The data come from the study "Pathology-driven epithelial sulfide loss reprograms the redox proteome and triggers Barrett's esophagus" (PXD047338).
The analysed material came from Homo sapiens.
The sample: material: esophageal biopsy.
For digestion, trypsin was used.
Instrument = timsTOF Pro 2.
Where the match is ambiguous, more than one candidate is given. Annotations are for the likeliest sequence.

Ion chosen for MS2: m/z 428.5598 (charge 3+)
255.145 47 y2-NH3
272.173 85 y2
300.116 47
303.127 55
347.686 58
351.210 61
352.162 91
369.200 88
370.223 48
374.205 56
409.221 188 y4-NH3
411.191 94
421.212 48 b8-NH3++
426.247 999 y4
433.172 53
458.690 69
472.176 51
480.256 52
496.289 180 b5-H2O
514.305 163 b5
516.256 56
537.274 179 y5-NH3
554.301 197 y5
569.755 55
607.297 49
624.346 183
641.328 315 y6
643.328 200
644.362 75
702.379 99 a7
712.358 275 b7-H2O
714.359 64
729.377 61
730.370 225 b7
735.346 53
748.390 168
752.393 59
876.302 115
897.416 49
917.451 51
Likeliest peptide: KLGQSESQGPPR (probable)
Formula: C53H90N18O19 | Taxon: Homo sapiens